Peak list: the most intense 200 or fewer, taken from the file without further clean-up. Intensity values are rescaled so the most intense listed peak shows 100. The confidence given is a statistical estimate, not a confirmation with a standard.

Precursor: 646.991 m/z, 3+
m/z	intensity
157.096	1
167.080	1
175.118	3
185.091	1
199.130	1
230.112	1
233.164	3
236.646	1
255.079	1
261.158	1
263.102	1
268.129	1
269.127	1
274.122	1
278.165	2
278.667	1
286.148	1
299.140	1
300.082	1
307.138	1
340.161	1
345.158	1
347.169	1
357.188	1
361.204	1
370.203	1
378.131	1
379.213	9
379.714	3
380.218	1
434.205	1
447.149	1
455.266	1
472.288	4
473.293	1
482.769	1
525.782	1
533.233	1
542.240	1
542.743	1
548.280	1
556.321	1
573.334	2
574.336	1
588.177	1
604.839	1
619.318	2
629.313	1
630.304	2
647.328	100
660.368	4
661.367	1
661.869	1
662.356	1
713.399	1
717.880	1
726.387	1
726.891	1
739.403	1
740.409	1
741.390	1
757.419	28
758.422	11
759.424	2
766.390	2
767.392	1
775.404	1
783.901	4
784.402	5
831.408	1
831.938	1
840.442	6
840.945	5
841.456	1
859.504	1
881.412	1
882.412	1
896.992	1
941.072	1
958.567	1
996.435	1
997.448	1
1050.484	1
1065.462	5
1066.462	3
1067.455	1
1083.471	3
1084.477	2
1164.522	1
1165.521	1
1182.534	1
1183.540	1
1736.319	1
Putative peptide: K(cam)SQFAFDDSVPSTPLSR
Estimated confidence: speculative
Also possible: (cam)-KSQFAFDDSVPSTPLSR [speculative]
Localization is not certain.
Precursor neutral mass: 1937.951 Da
Peak identities (top candidate): y7 at 757.42 | y7 M+1 at 758.42 | y7^2+ at 379.21 | b9-18 at 1065.46 | y4 at 472.29 | y6 at 660.37 | y7^2+ M+1 at 379.71 | y1 at 175.12 | b9 at 1083.47 | b9-18 M+1 at 1066.46 | y5 at 573.33 | b5 at 619.32 | b6 at 766.39 | y7 M+2 at 759.42 | b9 M+1 at 1084.48 | y5-18^2+ at 278.17 | b10 at 1182.53 | b7 at 881.41 | b9^2+ at 542.24 | b10 M+1 at 1183.54 | b8 at 996.44 | y7-18 at 739.40 | b4 at 548.28 | FD internal at 263.10 | y4 M+1 at 473.29 | y6 M+1 at 661.37 | PS internal at 185.09 | b9^2+ M+1 at 542.74 | y7-18 M+1 at 740.41 | b7 M+1 at 882.41 | b10-18 at 1164.52 | b10-18 M+1 at 1165.52 | y4-17 at 455.27 | b9-18^2+ at 533.23 | y4^2+ at 236.65 | y7^2+ M+2 at 380.22 | b6 M+1 at 767.39 | SQFA internal at 434.21 | PS-18 internal at 167.08 | FDD internal at 378.13 | y7-18^2+ at 370.20 | y5 M+1 at 574.34 | QFA internal at 347.17 | PS-28 internal at 157.10 | y5-18^2+ M+1 at 278.67

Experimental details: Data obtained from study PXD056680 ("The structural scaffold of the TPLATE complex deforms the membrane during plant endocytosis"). Species: Arabidopsis thaliana. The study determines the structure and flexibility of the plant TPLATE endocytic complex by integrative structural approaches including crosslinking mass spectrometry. The peptides result from digestion with trypsin.